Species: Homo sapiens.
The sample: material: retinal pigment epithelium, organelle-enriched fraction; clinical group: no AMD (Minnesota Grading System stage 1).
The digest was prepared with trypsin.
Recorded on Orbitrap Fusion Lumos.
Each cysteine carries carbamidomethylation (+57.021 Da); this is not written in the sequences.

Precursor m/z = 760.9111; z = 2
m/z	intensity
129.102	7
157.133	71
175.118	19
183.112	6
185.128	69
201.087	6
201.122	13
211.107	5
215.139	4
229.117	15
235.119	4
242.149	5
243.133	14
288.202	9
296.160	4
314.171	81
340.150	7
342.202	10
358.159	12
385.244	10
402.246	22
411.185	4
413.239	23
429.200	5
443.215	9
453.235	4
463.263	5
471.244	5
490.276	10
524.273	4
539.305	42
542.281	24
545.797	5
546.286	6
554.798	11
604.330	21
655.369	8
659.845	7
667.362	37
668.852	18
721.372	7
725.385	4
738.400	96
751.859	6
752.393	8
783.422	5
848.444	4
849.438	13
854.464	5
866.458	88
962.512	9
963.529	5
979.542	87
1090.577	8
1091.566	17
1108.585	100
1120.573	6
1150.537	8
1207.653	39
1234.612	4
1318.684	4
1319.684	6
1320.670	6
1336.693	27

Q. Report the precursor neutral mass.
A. In daltons, 1519.808, from (m/z − 1.00728) × 2.

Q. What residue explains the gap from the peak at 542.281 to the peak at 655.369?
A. It works out to 113.088, which fits leucine or isoleucine (L/I) (residue mass 113.084).

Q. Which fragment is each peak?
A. a2 (157.133); y1 (175.118); b2 (185.128); internal EV-CO (201.122); internal EV-H2O (211.107); internal LE-CO (215.139); internal EV (229.117); internal LQ (242.149); internal LE (243.133); y2 (288.202); b3-H2O (296.160); b3 (314.171); internal EVE-H2O (340.150); internal LEV (342.202); internal EVE (358.159); a4 (385.244); y3 (402.246); b4 (413.239); internal LEVE (471.244); y8++ (490.276); b5-H2O (524.273); y4 (539.305); b5 (542.281); y9-NH3++ (546.286); y9++ (554.798); y10++ (604.330); b6 (655.369); y11-H2O++ (659.845); y5 (667.362); y11++ (668.852); y6-NH3 (721.372); y6 (738.400); parent-NH3++ (752.393); b7 (783.422); y7-NH3 (849.438); b8 (854.464); y7 (866.458); y8-NH3 (962.512); y8 (979.542); y9-H2O (1090.577); y9-NH3 (1091.566); y9 (1108.585); y10 (1207.653); y11-H2O (1318.684); y11-H2O 13C (1319.684); y11 (1336.693)

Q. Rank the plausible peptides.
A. ALEVELQAQHNLR
Estimated confidence: secure

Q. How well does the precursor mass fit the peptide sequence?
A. A theoretical m/z of 760.9126 puts the error at -2.0 ppm.

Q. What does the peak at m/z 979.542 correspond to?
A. The identity of the m/z 979.542 peak is y8: the last 8 residues (LQAQHNLR), charge 1+.

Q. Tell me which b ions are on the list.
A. b2, b3, b4, b5, b6, b7 and b8.

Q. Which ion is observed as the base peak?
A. The signal at m/z 1108.585 corresponds to y9, namely the last 9 residues (ELQAQHNLR), charge 1+.